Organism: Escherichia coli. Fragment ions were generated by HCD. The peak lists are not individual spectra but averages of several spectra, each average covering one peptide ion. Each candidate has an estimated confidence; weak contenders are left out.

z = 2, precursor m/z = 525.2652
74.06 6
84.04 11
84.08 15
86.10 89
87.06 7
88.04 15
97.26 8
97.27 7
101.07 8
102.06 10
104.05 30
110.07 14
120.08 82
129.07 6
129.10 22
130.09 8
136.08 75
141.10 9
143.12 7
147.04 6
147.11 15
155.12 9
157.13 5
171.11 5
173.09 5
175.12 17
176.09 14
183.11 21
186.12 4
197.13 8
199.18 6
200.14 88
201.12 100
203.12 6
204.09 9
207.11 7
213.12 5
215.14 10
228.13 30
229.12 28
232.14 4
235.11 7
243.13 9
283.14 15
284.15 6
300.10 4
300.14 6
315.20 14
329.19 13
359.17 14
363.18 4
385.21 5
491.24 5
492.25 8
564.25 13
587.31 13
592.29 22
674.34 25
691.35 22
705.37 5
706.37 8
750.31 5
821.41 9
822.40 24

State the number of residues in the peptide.
A total of 9 residues.

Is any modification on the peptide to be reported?
None.

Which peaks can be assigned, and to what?
y1 +R 175.12 | y2 +G 232.14 | y3 +M 363.18 | y4 +Q 491.24 | y5 +T 592.29 | y6 +V 691.35 | y7 +M 822.40 | b2 +NL 228.13 | b3 +M 359.17 | a1 87.06 | a2 200.14 | Imm-T 74.06 | Imm-Q-17 84.04 | Imm-L/I 86.10 | Imm-Q 101.07 | Imm-M 104.05

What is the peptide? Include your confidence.
NLMVTQMGR
How sure: near certain

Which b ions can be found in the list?
b2 and b3.

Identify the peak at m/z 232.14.
The m/z 232.14 peak is y2, meaning the last 2 residues (GR), charge 1+.

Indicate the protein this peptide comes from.
Glutathione-regulated potassium-efflux system protein KefC (kefC, P03819), residues 138 to 146.